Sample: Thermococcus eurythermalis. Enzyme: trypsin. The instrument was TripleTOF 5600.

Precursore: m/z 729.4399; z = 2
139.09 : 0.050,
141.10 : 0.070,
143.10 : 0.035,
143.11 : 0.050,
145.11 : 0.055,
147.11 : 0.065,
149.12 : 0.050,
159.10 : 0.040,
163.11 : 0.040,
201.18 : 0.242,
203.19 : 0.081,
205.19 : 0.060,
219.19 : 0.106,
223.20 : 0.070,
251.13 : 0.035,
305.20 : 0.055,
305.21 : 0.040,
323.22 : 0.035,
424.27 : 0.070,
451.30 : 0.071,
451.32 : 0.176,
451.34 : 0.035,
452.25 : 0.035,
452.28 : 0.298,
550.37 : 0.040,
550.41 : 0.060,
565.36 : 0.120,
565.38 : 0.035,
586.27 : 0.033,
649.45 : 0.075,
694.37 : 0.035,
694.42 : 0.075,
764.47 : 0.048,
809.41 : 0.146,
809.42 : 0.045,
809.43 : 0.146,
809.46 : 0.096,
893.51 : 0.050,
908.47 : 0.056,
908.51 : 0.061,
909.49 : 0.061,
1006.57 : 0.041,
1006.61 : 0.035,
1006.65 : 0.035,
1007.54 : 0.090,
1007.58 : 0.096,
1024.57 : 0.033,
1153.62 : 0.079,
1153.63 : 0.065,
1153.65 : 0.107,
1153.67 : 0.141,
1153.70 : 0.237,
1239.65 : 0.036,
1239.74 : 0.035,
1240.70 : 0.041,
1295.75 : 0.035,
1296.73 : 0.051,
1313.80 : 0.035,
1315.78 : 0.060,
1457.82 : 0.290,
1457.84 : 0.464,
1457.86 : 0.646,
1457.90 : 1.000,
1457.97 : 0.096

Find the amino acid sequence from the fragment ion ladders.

Precursor m/z 729.4399, charge 2+, neutral mass 1456.865 Da.

y series | from C-terminus | start H2O + H+ (19.018):
y1 451.32: +432.30 = K(+304.21)
y2 550.37: +99.05 = V
y3 649.45: +99.08 = V
y4 764.47: +115.02 = D
y5 893.51: +129.04 = E
y6 1006.61: +113.10 = L/I
Gap from the last y ion to MH+: 451.26 = F with the terminal +304.21

Here is the b series, read from the N-terminus and starting from a proton (1.007):
b1 452.28: +451.27 = F with the terminal +304.21
b2 565.36: +113.08 = L/I
b4 809.43: +244.07 = maybe D + E, or M(+15.99) + P; order not shown
b5 908.51: +99.08 = V
b6 1007.58: +99.07 = V
Step from the final b ion to the whole peptide (MH+ - H2O): 432.28 = K(+304.21)

Peptide: [iTRAQ8plex]-FLEDVVK[iTRAQ8plex] | calculated mass: 1456.875 Da. Telling L from I takes more than these masses.

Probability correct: 99%
Fragment ions: 1457.86 (p+) | 452.28 (b1+) | 451.32 (y1+) | 809.43 (b4+) | 565.36 (b2+) | 1007.58 (b6+) | 649.45 (y3+) | 694.42 (b3+) | 424.27 (a1+) | 908.51 (b5+) | 893.51 (y5+) | 764.47 (y4+) | 305.21 (intact tag) | 550.37 (y2+) | 1006.61 (y6+)